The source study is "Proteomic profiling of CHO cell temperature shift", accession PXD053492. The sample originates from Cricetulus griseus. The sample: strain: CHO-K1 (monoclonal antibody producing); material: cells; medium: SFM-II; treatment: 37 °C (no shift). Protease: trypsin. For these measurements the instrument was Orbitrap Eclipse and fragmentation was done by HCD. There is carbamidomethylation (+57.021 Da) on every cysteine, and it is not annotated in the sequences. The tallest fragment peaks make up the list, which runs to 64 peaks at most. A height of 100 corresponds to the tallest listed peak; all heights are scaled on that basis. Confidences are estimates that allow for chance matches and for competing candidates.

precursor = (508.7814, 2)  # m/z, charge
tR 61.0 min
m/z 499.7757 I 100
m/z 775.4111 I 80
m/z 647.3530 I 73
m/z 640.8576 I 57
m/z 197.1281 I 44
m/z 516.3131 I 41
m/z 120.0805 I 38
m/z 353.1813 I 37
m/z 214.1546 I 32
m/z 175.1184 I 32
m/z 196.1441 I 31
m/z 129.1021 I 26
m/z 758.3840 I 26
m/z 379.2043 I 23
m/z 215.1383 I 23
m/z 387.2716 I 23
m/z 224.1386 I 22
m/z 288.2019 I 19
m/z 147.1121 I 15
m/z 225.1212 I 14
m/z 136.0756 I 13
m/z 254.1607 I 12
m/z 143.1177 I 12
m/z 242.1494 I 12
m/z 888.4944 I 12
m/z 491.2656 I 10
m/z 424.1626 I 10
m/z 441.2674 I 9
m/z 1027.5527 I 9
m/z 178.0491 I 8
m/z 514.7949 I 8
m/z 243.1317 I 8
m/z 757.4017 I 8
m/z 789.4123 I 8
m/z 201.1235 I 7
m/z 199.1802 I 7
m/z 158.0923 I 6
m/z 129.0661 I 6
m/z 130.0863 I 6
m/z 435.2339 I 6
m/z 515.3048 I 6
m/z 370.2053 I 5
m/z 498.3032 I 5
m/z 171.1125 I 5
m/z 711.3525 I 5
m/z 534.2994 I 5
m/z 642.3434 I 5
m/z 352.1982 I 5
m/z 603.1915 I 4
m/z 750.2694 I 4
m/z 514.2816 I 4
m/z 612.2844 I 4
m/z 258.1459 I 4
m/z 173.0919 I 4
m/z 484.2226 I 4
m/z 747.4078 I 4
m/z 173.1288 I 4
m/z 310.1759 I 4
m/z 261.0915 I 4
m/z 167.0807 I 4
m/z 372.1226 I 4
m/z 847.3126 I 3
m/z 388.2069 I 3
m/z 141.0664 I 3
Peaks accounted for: 175.1184: y1; 288.2019: y2; 387.2716: y3; 516.3131: y4; 647.3530: y5; 775.4111: y6; 388.2069: y6^2; 888.4944: y7; 242.1494: b2; 370.2053: b3; 158.0923: y1-NH3; 498.3032: y4-H2O; 757.4017: y6-H2O; 758.3840: y6-NH3; 379.2043: y6-H2O^2; 224.1386: b2-H2O; 225.1212: b2-NH3; 352.1982: b3-H2O; 353.1813: b3-NH3; 484.2226: b4-NH3; 612.2844: b5-H2O; 711.3525: b6-H2O; 214.1546: a2; 499.7757: prec-H2O^2; 261.0915: ME internal
Hits:
- QLQMEVIR: confident, 99%
Mods: none
Calculated monoisotopic mass: 1015.5485 Da
Precursor error: -0.2 ppm
Share of listed intensity explained: 57%
Bond coverage: 7 of 7
Order taken from the database: none